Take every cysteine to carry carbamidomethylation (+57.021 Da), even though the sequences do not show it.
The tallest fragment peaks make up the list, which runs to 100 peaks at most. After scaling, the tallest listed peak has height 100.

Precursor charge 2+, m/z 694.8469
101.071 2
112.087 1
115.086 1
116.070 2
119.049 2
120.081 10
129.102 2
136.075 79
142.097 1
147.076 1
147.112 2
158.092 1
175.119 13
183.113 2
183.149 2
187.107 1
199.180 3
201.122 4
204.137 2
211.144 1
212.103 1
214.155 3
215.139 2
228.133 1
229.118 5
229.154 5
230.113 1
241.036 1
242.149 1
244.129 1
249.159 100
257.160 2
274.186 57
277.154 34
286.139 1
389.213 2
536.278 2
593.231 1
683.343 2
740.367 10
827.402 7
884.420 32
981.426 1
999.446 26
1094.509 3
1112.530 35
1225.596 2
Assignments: 112.087 Imm-R-NH3; 120.081 Imm-F; 136.075 Imm-Y; 158.092 y1-NH3; 175.119 y1; 201.122 VE-CO internal; 229.118 VE internal; 249.159 a2; 257.160 y2-NH3; 274.186 y2; 277.154 b2; 286.139 VEG internal; 389.213 y3; 536.278 y4; 683.343 y5; 740.367 y6; 827.402 y7; 884.420 y8; 1094.509 y10-H2O; 1112.530 y10
Rank 1: YIVEGSGFFDVR (confidence 99%)
Modified residues: none
Precursor mass error: +1.5 ppm
Intensity explained: 85%
Bonds covered: 9 of 11
From protein: Acireductone dioxygenase (ADI1, A0AAV5QT01)
Measured neutral mass: 1387.679 Da

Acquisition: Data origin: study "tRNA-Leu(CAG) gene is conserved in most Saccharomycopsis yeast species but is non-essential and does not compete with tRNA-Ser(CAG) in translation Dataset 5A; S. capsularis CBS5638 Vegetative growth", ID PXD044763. Sample from Saccharomycopsis capsularis. The sample: strain: CBS5638; material: cells; time: 3 days (vegetative growth); medium: YPD agar. Digestion protease: trypsin. Which instrument? Q Exactive. Note that fragments of known charge are reported as if singly charged.